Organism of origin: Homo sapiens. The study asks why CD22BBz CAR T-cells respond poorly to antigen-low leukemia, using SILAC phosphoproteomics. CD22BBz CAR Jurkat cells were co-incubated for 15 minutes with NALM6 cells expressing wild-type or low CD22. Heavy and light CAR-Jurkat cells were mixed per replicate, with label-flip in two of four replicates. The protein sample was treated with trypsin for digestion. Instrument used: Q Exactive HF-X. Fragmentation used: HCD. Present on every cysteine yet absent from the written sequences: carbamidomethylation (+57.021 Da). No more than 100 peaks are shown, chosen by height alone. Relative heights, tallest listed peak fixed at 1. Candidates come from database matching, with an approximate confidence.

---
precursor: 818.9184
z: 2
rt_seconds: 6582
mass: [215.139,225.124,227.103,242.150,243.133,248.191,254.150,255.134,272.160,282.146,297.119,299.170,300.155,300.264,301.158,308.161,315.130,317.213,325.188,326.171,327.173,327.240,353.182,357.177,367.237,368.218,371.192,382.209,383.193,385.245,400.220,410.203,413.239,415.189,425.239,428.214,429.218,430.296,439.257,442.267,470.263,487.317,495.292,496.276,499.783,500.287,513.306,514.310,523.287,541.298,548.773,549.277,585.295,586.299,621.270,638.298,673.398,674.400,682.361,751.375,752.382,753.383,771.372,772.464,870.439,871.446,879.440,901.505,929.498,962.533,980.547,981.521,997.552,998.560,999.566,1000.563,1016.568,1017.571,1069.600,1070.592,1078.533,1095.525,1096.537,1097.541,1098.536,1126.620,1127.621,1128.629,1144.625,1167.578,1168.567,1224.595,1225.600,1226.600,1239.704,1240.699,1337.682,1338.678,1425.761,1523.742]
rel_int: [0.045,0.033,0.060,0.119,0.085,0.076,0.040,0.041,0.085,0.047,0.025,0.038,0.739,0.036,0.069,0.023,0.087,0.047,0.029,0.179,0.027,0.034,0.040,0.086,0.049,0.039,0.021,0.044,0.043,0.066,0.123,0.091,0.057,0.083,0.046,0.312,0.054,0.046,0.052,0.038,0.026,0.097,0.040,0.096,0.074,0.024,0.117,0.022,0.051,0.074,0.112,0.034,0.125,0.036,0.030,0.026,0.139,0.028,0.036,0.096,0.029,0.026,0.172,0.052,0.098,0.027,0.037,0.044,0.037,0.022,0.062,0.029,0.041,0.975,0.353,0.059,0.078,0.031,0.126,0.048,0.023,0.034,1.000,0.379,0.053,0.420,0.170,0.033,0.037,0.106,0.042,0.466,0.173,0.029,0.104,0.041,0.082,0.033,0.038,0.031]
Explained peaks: 215.14 [internal EL-CO], 225.12 [internal EL-H2O], 227.10 [internal PE], 242.15 [internal LGA], 243.13 [internal EL], 248.19 [y2], 272.16 [a3], 282.15 [b3-H2O], 300.16 [b3], 301.16 [b3 isotope], 308.16 [internal PEV-H2O], 317.21 [y3-H3PO4], 326.17 [internal PEV], 327.17 [internal PEV isotope], 357.18 [internal GELG], 371.19 [internal ELGA], 385.25 [a4], 413.24 [b4], 415.19 [y3], 430.30 [y4-H3PO4], 442.27 [a5], 470.26 [b5], 487.32 [y5-H3PO4], 499.78 [y9-H3PO4^2], 500.29 [y9-H3PO4^2 isotope], 513.31 [a6], 514.31 [a6 isotope], 523.29 [b6-H2O], 541.30 [b6], 548.77 [y9^2], 549.28 [y9^2 isotope], 585.30 [y5], 586.30 [y5 isotope], 673.40 [y6-H3PO4], 674.40 [y6-H3PO4 isotope], 771.37 [y6], 772.46 [y7-H3PO4], 870.44 [y7], 871.45 [y7 isotope], 901.51 [y8-H3PO4], 998.56 [y9-H3PO4], 999.57 [y9-H3PO4 isotope], 1000.56 [y9-H3PO4 2nd isotope], 1069.60 [y10-H3PO4], 1078.53 [y9-H2O], 1096.54 [y9], 1097.54 [y9 isotope], 1098.54 [y9 2nd isotope], 1126.62 [y11-H3PO4], 1127.62 [y11-H3PO4 isotope], 1128.63 [y11-H3PO4 2nd isotope], 1167.58 [y10], 1224.60 [y11], 1225.60 [y11 isotope], 1226.60 [y11 2nd isotope], 1239.70 [y12-H3PO4], 1240.70 [y12-H3PO4 isotope], 1337.68 [y12], 1338.68 [y12 isotope], 1425.76 [y14-H3PO4], 1523.74 [y14]
Peptide: IGELGAPEVWGLS(ph)PK(+4)
P(correct): 0.99
Not ruled out: none close
Chemical formula: C72H110[2H]4N17O24P | Calculated mass: 1635.8211 Da | Error: +0.7 ppm | Backbone bonds with an ion: 10 of 14 | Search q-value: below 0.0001 | Protein match: NF-kappa-B-activating protein (NKAP, Q8N5F7) | Residues: 137-151 | Taxon: Homo sapiens | Neutral mass: 1635.822 Da | Order not shown by the fragments: G2-E3, P7-E8, G11-L12, P14-K15